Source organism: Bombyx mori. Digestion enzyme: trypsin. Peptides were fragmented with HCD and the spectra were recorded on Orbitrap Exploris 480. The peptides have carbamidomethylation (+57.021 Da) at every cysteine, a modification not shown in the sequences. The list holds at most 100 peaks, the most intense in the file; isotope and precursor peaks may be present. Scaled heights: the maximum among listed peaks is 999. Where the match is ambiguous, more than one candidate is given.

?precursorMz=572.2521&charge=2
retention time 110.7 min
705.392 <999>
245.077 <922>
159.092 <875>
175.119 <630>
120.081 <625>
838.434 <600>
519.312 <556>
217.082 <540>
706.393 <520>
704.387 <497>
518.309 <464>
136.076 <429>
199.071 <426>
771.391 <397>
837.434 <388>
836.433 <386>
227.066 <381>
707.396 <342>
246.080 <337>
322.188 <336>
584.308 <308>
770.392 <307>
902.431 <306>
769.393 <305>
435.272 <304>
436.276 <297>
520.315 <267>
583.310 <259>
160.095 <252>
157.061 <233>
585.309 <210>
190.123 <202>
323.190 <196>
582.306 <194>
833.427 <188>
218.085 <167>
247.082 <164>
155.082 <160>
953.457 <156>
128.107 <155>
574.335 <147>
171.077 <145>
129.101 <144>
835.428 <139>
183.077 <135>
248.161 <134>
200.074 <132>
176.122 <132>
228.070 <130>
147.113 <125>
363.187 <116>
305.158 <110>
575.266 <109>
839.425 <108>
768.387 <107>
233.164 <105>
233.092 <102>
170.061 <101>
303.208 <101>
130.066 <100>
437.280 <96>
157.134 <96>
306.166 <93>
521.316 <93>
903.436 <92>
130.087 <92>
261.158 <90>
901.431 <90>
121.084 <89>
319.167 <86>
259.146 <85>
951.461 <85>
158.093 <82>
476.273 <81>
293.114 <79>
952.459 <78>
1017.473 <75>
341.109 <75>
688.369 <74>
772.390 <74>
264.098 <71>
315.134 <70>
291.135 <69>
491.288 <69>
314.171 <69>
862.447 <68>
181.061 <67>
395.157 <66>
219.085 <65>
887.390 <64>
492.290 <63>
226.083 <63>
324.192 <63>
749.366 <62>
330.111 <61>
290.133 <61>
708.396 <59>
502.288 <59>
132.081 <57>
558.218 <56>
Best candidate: (ac)-SDMWM(ox)IFR [0.85]
PTMs: acetylation on the N-terminus and oxidation on M5; Calculated mass: 1142.4889 Da; Precursor mass error: +0.7 ppm; Bonds covered: 6 of 7; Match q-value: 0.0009; Neutral mass: 1142.490 Da
Ion assignments: 120.081 (Imm-F) | 121.084 (Imm-F iso1) | 158.093 (y1-NH3+) | 159.092 (Imm-W) | 160.095 (Imm-W iso1) | 175.119 (y1+) | 176.122 (y1+ iso1) | 217.082 (a2+) | 218.085 (a2+ iso1) | 227.066 (b2-H2O+) | 228.070 (b2-H2O+ iso1) | 245.077 (b2+) | 246.080 (b2+ iso1) | 305.158 (y2-NH3+) | 322.188 (y2+) | 435.272 (y3+) | 518.309 (y4-CH4SO+) | 582.306 (y4+) | 704.387 (y5-CH4SO+) | 768.387 (y5+) | 835.428 (y6-CH4SO+)